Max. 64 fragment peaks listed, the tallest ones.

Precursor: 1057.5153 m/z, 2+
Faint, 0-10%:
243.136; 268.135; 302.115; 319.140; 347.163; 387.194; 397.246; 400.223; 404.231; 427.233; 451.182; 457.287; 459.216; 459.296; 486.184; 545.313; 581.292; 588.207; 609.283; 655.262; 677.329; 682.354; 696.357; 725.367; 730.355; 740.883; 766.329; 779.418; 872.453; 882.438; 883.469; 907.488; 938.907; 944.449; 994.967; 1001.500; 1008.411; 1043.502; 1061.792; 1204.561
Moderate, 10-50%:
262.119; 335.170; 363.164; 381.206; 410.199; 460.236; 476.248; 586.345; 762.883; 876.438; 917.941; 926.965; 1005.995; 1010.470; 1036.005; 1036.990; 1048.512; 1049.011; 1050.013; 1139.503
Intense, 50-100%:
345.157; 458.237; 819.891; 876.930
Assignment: NFTLPTSLTEEGQEEYKK
ID confidence: 0.90
Formula: C93H144N22O34
Calculated mass: 2113.0215 Da
Explained intensity: 54%
Bond coverage: 7 of 17
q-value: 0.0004
Observed mass: 2113.016 Da
Order not shown by the fragments: N1-F2, P5-S7, L8-T9, E11-Q13, E14-K18
Peak assignments: {"y14++": 819.891, "b4-H2O": 458.237, "b3-H2O": 345.157, "y16++": 926.965, "prec-NH3++": 1049.011, "b4": 476.248, "y15++": 876.438, "b3": 363.164, "b2": 262.119, "y16-H2O++": 917.941, "prec-H2O++": 1048.512, "y8": 1010.470, "y9": 1139.503, "a3": 335.170, "b4-NH3": 459.216, "y5": 696.357, "y11++": 677.329}

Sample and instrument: Species of origin: Flavobacterium sp. F52. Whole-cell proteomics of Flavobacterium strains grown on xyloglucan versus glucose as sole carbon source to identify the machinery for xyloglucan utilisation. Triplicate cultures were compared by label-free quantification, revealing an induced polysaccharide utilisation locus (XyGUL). Peptides were produced with trypsin as the protease. Tandem mass spectra were obtained on Orbitrap Fusion.